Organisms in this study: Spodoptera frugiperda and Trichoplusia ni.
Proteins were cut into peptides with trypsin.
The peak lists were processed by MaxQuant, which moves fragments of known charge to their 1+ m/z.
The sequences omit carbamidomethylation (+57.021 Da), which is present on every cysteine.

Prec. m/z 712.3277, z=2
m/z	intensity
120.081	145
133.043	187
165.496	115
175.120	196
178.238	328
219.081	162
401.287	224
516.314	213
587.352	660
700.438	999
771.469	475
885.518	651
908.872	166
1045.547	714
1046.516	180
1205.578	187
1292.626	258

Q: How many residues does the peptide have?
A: It contains 12 residues.

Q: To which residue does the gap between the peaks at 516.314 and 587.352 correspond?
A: The residue mass of alanine (A) is 71.037, which matches the gap of 71.038.

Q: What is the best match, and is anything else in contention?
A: {"MSCCNALADLLR": "confident, 99%"}

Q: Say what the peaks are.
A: 133.04 -> immonium C(cam) | 175.12 -> y1 | 219.08 -> b2 | 401.29 -> y3 | 516.31 -> y4 | 587.35 -> y5 | 700.44 -> y6 | 771.47 -> y7 | 885.52 -> y8 | 1045.55 -> y9 | 1205.58 -> y10 | 1292.63 -> y11

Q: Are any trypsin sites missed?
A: Missed sites: 0.

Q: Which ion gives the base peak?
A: The ion at m/z 700.438 is y6, corresponding to the last 6 residues (LADLLR), charge 1+.

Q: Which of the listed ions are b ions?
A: b2.

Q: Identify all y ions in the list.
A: y1, y3, y4, y5, y6, y7, y8, y9, y10 and y11.